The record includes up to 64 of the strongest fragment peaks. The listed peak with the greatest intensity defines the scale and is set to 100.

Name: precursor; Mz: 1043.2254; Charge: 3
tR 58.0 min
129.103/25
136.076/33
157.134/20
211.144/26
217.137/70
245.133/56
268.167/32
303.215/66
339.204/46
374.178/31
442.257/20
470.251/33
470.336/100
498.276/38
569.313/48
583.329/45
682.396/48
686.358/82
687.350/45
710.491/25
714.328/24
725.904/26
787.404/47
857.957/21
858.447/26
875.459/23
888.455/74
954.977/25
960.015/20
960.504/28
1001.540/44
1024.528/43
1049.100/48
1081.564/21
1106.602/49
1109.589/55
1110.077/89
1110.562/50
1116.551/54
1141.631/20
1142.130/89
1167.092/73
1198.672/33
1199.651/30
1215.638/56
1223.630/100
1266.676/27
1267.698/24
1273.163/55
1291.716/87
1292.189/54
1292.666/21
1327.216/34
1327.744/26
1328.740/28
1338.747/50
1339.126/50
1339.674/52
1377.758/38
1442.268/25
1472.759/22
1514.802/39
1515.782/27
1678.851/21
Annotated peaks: y2 +KR at 303.215, y6 at 686.358, y7 +T at 787.404, y8 +T at 888.455, y9 +I at 1001.540, y10 +D at 1116.551, y11 +V at 1215.638, y12 +I at 1328.740, y14 +GE at 1514.802, y18^2 at 960.015, y19^2 +E at 1024.528, y21^2 +GI at 1109.589, y22^2 +D at 1167.092, y23^2 +I at 1223.630, y24^2 +V at 1273.163, b4 at 339.204, b6 +LM at 583.329, b7 +V at 682.396, b13 at 1266.676, a2 at 157.134, int GPL at 268.167, imm. Y at 136.076
Top hit: IAGPLMVIDGIEGIAYGEIVDITTPNGDKR (0.99)
Mass error: +8.7 ppm; Intensity explained: 40%; Bond coverage: 17 of 29; Protein match: A-type ATP synthase subunit B (atpB, Q6LYE6); Position in protein: 16-45; Organism: Methanococcus maripaludis; Observed mass: 3126.654 Da; Order not shown by the fragments: I1-P4, L5-M6, G10-I11, I14-Y16, G17-E18, P25-D28, K29-R30

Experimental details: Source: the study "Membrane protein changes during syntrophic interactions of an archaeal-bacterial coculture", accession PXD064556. Organisms in this study: Nitratidesulfovibrio vulgaris str. Hildenborough and Methanococcus maripaludis S2. Protease used: trypsin. The instrument in this experiment was Orbitrap Exploris 480; ions were fragmented by HCD.